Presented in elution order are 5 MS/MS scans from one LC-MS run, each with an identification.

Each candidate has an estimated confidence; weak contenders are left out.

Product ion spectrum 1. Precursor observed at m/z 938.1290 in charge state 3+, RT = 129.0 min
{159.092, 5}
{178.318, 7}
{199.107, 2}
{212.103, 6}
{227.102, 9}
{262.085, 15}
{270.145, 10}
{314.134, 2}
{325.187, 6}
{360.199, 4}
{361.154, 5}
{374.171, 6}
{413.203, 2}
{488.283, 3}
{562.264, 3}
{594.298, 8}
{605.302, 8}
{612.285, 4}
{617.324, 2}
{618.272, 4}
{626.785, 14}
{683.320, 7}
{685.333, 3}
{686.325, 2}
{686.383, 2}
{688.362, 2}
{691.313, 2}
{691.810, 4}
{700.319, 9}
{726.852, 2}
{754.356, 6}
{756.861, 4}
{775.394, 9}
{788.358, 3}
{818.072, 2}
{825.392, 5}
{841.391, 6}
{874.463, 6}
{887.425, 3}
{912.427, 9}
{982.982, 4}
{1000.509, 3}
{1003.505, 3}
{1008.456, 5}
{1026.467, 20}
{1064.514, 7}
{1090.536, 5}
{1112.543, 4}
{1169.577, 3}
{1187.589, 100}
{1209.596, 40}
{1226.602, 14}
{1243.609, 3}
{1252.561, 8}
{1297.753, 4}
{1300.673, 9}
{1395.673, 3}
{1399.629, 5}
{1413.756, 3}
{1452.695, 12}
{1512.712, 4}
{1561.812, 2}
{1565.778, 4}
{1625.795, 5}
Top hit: TC(+57.02)VPNIYGAGDVIGWPSLASAAHDQGR
Certainty: 0.90
Chemical formula: C122H186N36O39S; Calculated mass: 2811.3399 Da; Explained intensity: 36%; Order not shown by the fragments: T1-C2, P4-I6, G8-V12, S17-L18, Q25-R27
Interpreted peaks:
{159.092, 5} (imm W)
{178.318, 7} (unassigned)
{199.107, 2} (unassigned)
{212.103, 6} (unassigned)
{227.102, 9} (unassigned)
{262.085, 15} (b2+)
{270.145, 10} (unassigned)
{314.134, 2} (unassigned)
{325.187, 6} (int. PNI)
{360.199, 4} (y3+)
{361.154, 5} (b3+)
{374.171, 6} (unassigned)
{413.203, 2} (unassigned)
{488.283, 3} (unassigned)
{562.264, 3} (unassigned)
{594.298, 8} (unassigned)
{605.302, 8} (y12++)
{612.285, 4} (y5+)
{617.324, 2} (unassigned)
{618.272, 4} (unassigned)
{626.785, 14} (unassigned)
{683.320, 7} (y6+)
{685.333, 3} (b6+)
{686.325, 2} (unassigned)
{686.383, 2} (unassigned)
{688.362, 2} (unassigned)
{691.313, 2} (unassigned)
{691.810, 4} (unassigned)
{700.319, 9} (unassigned)
{726.852, 2} (y14++)
{754.356, 6} (y7+)
{756.861, 4} (unassigned)
{775.394, 9} (unassigned)
{788.358, 3} (unassigned)
{818.072, 2} (y24+++)
{825.392, 5} (unassigned)
{841.391, 6} (y8+)
{874.463, 6} (unassigned)
{887.425, 3} (unassigned)
{912.427, 9} (y9+)
{982.982, 4} (y20++)
{1000.509, 3} (unassigned)
{1003.505, 3} (unassigned)
{1008.456, 5} (unassigned)
{1026.467, 20} (unassigned)
{1064.514, 7} (y21++)
{1090.536, 5} (unassigned)
{1112.543, 4} (y11+)
{1169.577, 3} (b23++)
{1187.589, 100} (unassigned)
{1209.596, 40} (y12+)
{1226.602, 14} (y24++)
{1243.609, 3} (unassigned)
{1252.561, 8} (unassigned)
{1297.753, 4} (unassigned)
{1300.673, 9} (unassigned)
{1395.673, 3} (y13+)
{1399.629, 5} (unassigned)
{1413.756, 3} (unassigned)
{1452.695, 12} (y14+)
{1512.712, 4} (unassigned)
{1561.812, 2} (unassigned)
{1565.778, 4} (y15+)
{1625.795, 5} (unassigned)
Probable second peptide in the scan: DIAM(+15.99)HVAASNPEFLLPSEVSAEAIER/3 at m/z 938.13, with y4+ at 488.283, y5+ at 617.324, y6+ at 688.362, y7+ at 775.394, b8+ at 825.392, y8+ at 874.463, y9+ at 1003.505, b10+ at 1026.467, y10+ at 1090.536, y11+ at 1187.589, b12+ at 1252.561, y12+ at 1300.673, b13+ at 1399.629, y13+ at 1413.756, b14+ at 1512.712, b15+ at 1625.795

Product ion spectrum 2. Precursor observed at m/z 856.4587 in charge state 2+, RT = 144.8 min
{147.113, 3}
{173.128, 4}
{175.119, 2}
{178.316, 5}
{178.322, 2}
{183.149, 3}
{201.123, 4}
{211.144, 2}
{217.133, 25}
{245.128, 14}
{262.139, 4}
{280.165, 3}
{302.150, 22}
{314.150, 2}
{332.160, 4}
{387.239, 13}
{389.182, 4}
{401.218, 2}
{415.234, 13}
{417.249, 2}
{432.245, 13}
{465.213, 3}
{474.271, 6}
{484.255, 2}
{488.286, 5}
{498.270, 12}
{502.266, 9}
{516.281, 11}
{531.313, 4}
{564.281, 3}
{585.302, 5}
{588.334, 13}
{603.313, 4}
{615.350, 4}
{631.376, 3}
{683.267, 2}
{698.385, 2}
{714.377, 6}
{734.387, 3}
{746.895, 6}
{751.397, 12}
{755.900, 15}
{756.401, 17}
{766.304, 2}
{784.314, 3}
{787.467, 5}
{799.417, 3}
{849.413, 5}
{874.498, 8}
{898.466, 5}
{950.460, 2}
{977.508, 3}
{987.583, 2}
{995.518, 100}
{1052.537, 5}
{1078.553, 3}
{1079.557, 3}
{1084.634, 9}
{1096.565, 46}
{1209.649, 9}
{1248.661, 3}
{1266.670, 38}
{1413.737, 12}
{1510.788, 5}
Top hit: ISPFGLTPFYGVGLDK isolated at M+1
Certainty: 0.99
Chemical formula: C83H123N17O22; Calculated mass: 1709.9029 Da; Explained intensity: 81%; Order not shown by the fragments: G13-L14
Interpreted peaks:
{147.113, 3} (y1+)
{173.128, 4} (a2+)
{175.119, 2} (unassigned)
{178.316, 5} (unassigned)
{178.322, 2} (unassigned)
{183.149, 3} (unassigned)
{201.123, 4} (b2+)
{211.144, 2} (unassigned)
{217.133, 25} (int. PF-CO)
{245.128, 14} (int. PF)
{262.139, 4} (y2+)
{280.165, 3} (b3-H2O+)
{302.150, 22} (int. PFG)
{314.150, 2} (int. SPF-H2O)
{332.160, 4} (int. SPF)
{387.239, 13} (unassigned)
{389.182, 4} (int. SPFG)
{401.218, 2} (unassigned)
{415.234, 13} (int. PFGL)
{417.249, 2} (unassigned)
{432.245, 13} (y4+)
{465.213, 3} (int. PFYG)
{474.271, 6} (a5+)
{484.255, 2} (b5-H2O+)
{488.286, 5} (unassigned)
{498.270, 12} (unassigned)
{502.266, 9} (b5+)
{516.281, 11} (int. PFGLT)
{531.313, 4} (y5+)
{564.281, 3} (int. PFYGV)
{585.302, 5} (unassigned)
{588.334, 13} (y6+)
{603.313, 4} (unassigned)
{615.350, 4} (b6+)
{631.376, 3} (unassigned)
{683.267, 2} (unassigned)
{698.385, 2} (b7-H2O+)
{714.377, 6} (unassigned)
{734.387, 3} (unassigned)
{746.895, 6} (y14-H2O++)
{751.397, 12} (y7+)
{755.900, 15} (y14++)
{756.401, 17} (y14++ iso1)
{766.304, 2} (unassigned)
{784.314, 3} (unassigned)
{787.467, 5} (unassigned)
{799.417, 3} (y15++)
{849.413, 5} (unassigned)
{874.498, 8} (unassigned)
{898.466, 5} (y8+)
{950.460, 2} (unassigned)
{977.508, 3} (y9-H2O+)
{987.583, 2} (unassigned)
{995.518, 100} (y9+)
{1052.537, 5} (unassigned)
{1078.553, 3} (y10-H2O+)
{1079.557, 3} (y10-H2O+ iso1)
{1084.634, 9} (unassigned)
{1096.565, 46} (y10+)
{1209.649, 9} (y11+)
{1248.661, 3} (y12-H2O+)
{1266.670, 38} (y12+)
{1413.737, 12} (y13+)
{1510.788, 5} (y14+)

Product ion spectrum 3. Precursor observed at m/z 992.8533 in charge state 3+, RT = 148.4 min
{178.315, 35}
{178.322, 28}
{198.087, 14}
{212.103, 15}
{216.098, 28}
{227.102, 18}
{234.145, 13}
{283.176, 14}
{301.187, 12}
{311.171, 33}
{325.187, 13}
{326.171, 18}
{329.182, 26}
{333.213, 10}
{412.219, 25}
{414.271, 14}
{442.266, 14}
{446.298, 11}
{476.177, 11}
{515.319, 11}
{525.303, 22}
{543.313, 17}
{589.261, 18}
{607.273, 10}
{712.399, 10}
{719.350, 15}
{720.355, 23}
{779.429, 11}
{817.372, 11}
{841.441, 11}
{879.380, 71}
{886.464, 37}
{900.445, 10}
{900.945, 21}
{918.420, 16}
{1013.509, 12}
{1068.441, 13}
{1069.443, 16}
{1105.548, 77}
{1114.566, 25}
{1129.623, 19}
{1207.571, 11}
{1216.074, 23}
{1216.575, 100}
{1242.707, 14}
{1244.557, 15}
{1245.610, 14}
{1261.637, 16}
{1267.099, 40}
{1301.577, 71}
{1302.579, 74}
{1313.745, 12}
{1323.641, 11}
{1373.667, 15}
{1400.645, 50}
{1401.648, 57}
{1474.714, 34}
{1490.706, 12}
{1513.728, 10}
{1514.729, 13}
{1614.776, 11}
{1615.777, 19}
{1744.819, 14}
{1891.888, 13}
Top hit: DYQSLLKPALLATADNGVLIC(+57.02)C(+57.02)NNLAK isolated at M+1
Certainty: 0.90
Chemical formula: C129H215N35O41S2; Calculated mass: 2974.5256 Da; Explained intensity: 28%; Order not shown by the fragments: D1-L5, K7-L10, T13-A14, D15-N16, C22-K27
Interpreted peaks:
{178.315, 35} (unassigned)
{178.322, 28} (unassigned)
{198.087, 14} (unassigned)
{212.103, 15} (unassigned)
{216.098, 28} (unassigned)
{227.102, 18} (unassigned)
{234.145, 13} (unassigned)
{283.176, 14} (unassigned)
{301.187, 12} (unassigned)
{311.171, 33} (int. QSL-H2O)
{325.187, 13} (unassigned)
{326.171, 18} (unassigned)
{329.182, 26} (int. QSL)
{333.213, 10} (unassigned)
{412.219, 25} (unassigned)
{414.271, 14} (unassigned)
{442.266, 14} (int. QSLL)
{446.298, 11} (unassigned)
{476.177, 11} (b4-H2O+)
{515.319, 11} (unassigned)
{525.303, 22} (unassigned)
{543.313, 17} (unassigned)
{589.261, 18} (b5-H2O+)
{607.273, 10} (b5+)
{712.399, 10} (unassigned)
{719.350, 15} (y6+)
{720.355, 23} (b6+)
{779.429, 11} (unassigned)
{817.372, 11} (unassigned)
{841.441, 11} (unassigned)
{879.380, 71} (y7+)
{886.464, 37} (b17++)
{900.445, 10} (unassigned)
{900.945, 21} (unassigned)
{918.420, 16} (unassigned)
{1013.509, 12} (unassigned)
{1068.441, 13} (unassigned)
{1069.443, 16} (unassigned)
{1105.548, 77} (y9+)
{1114.566, 25} (unassigned)
{1129.623, 19} (b10+)
{1207.571, 11} (unassigned)
{1216.074, 23} (unassigned)
{1216.575, 100} (unassigned)
{1242.707, 14} (b11+)
{1244.557, 15} (unassigned)
{1245.610, 14} (unassigned)
{1261.637, 16} (y11+)
{1267.099, 40} (unassigned)
{1301.577, 71} (unassigned)
{1302.579, 74} (unassigned)
{1313.745, 12} (b12+)
{1323.641, 11} (unassigned)
{1373.667, 15} (unassigned)
{1400.645, 50} (unassigned)
{1401.648, 57} (unassigned)
{1474.714, 34} (unassigned)
{1490.706, 12} (y13+)
{1513.728, 10} (unassigned)
{1514.729, 13} (unassigned)
{1614.776, 11} (unassigned)
{1615.777, 19} (unassigned)
{1744.819, 14} (unassigned)
{1891.888, 13} (unassigned)

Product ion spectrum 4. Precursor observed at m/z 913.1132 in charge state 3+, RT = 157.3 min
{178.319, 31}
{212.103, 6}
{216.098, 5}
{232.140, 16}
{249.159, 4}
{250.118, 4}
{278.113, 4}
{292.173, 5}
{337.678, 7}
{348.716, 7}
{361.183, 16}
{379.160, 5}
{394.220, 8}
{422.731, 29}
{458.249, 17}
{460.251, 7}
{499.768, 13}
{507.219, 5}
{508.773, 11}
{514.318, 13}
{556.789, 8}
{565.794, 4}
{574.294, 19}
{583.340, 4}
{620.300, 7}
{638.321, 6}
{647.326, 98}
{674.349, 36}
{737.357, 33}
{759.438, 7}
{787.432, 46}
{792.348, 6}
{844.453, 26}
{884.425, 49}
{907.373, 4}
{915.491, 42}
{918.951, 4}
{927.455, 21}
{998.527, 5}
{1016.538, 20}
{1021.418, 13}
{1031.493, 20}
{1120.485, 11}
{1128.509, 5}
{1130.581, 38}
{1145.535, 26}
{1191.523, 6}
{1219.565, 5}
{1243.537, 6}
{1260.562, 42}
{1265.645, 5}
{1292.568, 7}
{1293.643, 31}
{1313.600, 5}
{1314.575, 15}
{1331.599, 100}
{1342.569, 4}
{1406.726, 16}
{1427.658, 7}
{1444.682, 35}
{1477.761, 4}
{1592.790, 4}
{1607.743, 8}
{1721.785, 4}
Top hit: TIQGFLGDEGEALLTAVNDGDSEASAR isolated at M+1
Certainty: 0.85
Chemical formula: C114H182N32O46; Calculated mass: 2735.2886 Da; Explained intensity: 5%; Order not shown by the fragments: T1-L14, G20-D21, S22-R27
Interpreted peaks:
{178.319, 31} (unassigned)
{212.103, 6} (unassigned)
{216.098, 5} (unassigned)
{232.140, 16} (unassigned)
{249.159, 4} (unassigned)
{250.118, 4} (unassigned)
{278.113, 4} (unassigned)
{292.173, 5} (unassigned)
{337.678, 7} (unassigned)
{348.716, 7} (unassigned)
{361.183, 16} (unassigned)
{379.160, 5} (unassigned)
{394.220, 8} (unassigned)
{422.731, 29} (unassigned)
{458.249, 17} (unassigned)
{460.251, 7} (unassigned)
{499.768, 13} (unassigned)
{507.219, 5} (unassigned)
{508.773, 11} (unassigned)
{514.318, 13} (unassigned)
{556.789, 8} (unassigned)
{565.794, 4} (unassigned)
{574.294, 19} (unassigned)
{583.340, 4} (unassigned)
{620.300, 7} (y6+)
{638.321, 6} (unassigned)
{647.326, 98} (unassigned)
{674.349, 36} (unassigned)
{737.357, 33} (unassigned)
{759.438, 7} (unassigned)
{787.432, 46} (unassigned)
{792.348, 6} (y8+)
{844.453, 26} (unassigned)
{884.425, 49} (unassigned)
{907.373, 4} (y9+)
{915.491, 42} (unassigned)
{918.951, 4} (unassigned)
{927.455, 21} (unassigned)
{998.527, 5} (unassigned)
{1016.538, 20} (unassigned)
{1021.418, 13} (y10+)
{1031.493, 20} (unassigned)
{1120.485, 11} (y11+)
{1128.509, 5} (unassigned)
{1130.581, 38} (unassigned)
{1145.535, 26} (unassigned)
{1191.523, 6} (y12+)
{1219.565, 5} (unassigned)
{1243.537, 6} (unassigned)
{1260.562, 42} (unassigned)
{1265.645, 5} (unassigned)
{1292.568, 7} (y13+)
{1293.643, 31} (unassigned)
{1313.600, 5} (unassigned)
{1314.575, 15} (unassigned)
{1331.599, 100} (unassigned)
{1342.569, 4} (unassigned)
{1406.726, 16} (unassigned)
{1427.658, 7} (unassigned)
{1444.682, 35} (unassigned)
{1477.761, 4} (unassigned)
{1592.790, 4} (unassigned)
{1607.743, 8} (unassigned)
{1721.785, 4} (unassigned)

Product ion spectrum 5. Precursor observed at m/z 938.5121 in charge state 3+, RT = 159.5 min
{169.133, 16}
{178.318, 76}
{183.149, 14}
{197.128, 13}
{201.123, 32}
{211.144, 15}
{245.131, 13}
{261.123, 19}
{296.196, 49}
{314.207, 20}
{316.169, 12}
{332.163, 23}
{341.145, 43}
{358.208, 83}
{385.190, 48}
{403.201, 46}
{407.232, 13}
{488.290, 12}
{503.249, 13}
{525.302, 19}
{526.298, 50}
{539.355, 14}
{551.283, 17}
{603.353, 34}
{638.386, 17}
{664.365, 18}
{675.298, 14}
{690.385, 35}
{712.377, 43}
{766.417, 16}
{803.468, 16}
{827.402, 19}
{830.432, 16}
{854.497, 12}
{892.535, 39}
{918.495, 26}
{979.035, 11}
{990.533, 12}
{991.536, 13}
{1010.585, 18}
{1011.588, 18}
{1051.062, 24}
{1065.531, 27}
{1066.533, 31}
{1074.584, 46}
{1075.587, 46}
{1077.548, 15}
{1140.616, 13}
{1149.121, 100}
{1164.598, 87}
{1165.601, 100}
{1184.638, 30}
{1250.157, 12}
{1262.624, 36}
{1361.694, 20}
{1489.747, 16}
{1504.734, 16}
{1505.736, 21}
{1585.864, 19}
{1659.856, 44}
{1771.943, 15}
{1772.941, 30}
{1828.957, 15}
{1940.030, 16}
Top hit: ISIMAPVGSALLGLQVGQHIDWPAPGGK isolated at M+1
Certainty: 0.99
Chemical formula: C128H206N34O35S; Calculated mass: 2811.5106 Da; Explained intensity: 41%; Order not shown by the fragments: I1-S2, P6-S9, A10-L11, G13-L14, G17-Q18, H19-I20, P23-A24, P25-K28
Interpreted peaks:
{169.133, 16} (unassigned)
{178.318, 76} (unassigned)
{183.149, 14} (unassigned)
{197.128, 13} (unassigned)
{201.123, 32} (b2+)
{211.144, 15} (unassigned)
{245.131, 13} (unassigned)
{261.123, 19} (unassigned)
{296.196, 49} (b3-H2O+)
{314.207, 20} (b3+)
{316.169, 12} (int. IMA)
{332.163, 23} (int. SIM)
{341.145, 43} (unassigned)
{358.208, 83} (y4+)
{385.190, 48} (unassigned)
{403.201, 46} (int. SIMA)
{407.232, 13} (unassigned)
{488.290, 12} (unassigned)
{503.249, 13} (unassigned)
{525.302, 19} (int. PVGSAL)
{526.298, 50} (y6+)
{539.355, 14} (unassigned)
{551.283, 17} (unassigned)
{603.353, 34} (unassigned)
{638.386, 17} (unassigned)
{664.365, 18} (unassigned)
{675.298, 14} (unassigned)
{690.385, 35} (unassigned)
{712.377, 43} (y7+)
{766.417, 16} (unassigned)
{803.468, 16} (unassigned)
{827.402, 19} (y8+)
{830.432, 16} (y16++)
{854.497, 12} (unassigned)
{892.535, 39} (unassigned)
{918.495, 26} (unassigned)
{979.035, 11} (y19++)
{990.533, 12} (unassigned)
{991.536, 13} (unassigned)
{1010.585, 18} (unassigned)
{1011.588, 18} (unassigned)
{1051.062, 24} (unassigned)
{1065.531, 27} (unassigned)
{1066.533, 31} (unassigned)
{1074.584, 46} (unassigned)
{1075.587, 46} (unassigned)
{1077.548, 15} (y10+)
{1140.616, 13} (y23-NH3++)
{1149.121, 100} (y23++)
{1164.598, 87} (unassigned)
{1165.601, 100} (unassigned)
{1184.638, 30} (y24++)
{1250.157, 12} (y25++)
{1262.624, 36} (y12+)
{1361.694, 20} (y13+)
{1489.747, 16} (y14+)
{1504.734, 16} (unassigned)
{1505.736, 21} (unassigned)
{1585.864, 19} (unassigned)
{1659.856, 44} (y16+)
{1771.943, 15} (unassigned)
{1772.941, 30} (y17+)
{1828.957, 15} (unassigned)
{1940.030, 16} (y19-NH3+)

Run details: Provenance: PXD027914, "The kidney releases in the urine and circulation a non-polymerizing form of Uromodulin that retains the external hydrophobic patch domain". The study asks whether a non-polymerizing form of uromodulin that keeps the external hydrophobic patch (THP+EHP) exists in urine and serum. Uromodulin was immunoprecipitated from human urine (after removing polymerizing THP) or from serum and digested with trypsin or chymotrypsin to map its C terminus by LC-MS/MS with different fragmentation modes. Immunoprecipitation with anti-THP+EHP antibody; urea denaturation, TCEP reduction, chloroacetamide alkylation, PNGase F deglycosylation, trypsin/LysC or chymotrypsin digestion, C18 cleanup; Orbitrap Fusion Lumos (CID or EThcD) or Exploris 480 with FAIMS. Conditions of this sample: organism: Homo sapiens; method: Orbitrap Fusion Lumos, trypsin digest, EThcD. Enzyme used for proteolysis: trypsin. Ion dissociation was performed by HCD.